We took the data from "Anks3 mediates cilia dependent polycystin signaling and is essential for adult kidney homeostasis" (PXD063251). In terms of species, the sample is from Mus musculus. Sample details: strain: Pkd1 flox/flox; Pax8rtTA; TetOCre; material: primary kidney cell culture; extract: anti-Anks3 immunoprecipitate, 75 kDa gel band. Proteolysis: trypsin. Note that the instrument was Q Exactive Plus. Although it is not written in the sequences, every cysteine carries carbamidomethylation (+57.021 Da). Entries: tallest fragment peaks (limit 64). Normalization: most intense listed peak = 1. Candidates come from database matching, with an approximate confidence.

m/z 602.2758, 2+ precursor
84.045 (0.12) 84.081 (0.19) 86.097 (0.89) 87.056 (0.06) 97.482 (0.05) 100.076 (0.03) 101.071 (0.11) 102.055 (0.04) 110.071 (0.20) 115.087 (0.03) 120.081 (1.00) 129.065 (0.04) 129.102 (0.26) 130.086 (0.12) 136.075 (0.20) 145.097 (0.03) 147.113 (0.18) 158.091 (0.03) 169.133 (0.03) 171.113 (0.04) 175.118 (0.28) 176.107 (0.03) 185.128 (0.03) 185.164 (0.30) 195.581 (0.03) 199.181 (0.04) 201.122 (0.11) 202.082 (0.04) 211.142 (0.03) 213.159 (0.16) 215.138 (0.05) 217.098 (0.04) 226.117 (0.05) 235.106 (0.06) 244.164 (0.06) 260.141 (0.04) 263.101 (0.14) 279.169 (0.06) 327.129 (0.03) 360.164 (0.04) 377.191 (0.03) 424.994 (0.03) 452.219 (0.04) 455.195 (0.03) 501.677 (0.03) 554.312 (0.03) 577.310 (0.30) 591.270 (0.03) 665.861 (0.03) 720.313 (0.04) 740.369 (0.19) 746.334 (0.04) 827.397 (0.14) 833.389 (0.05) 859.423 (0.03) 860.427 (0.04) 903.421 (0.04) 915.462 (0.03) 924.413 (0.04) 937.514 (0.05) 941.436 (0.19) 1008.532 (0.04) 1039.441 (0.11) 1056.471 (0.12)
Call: FDNSYSLW(ox)R [90%]
Modifications: oxidation on W8
Mass error: +1.2 ppm
Share of listed intensity explained: 57%
Cleavages seen: 7 of 8
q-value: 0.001
Neutral mass: 1202.537 Da
Identified fragments: 86.10 is imm L/I, 87.06 is imm N, 120.08 is imm F, 136.08 is imm Y, 158.09 is y(1)-NH3, 175.12 is y(1), 201.12 is int(SL), 202.08 is int(NS), 235.11 is a(2), 263.10 is b(2), 360.16 is y(2)-NH3, 377.19 is y(2), 577.31 is y(4), 740.37 is y(5), 827.40 is y(6), 924.41 is y(7)-NH3, 941.44 is y(7), 1039.44 is y(8)-NH3, 1056.47 is y(8)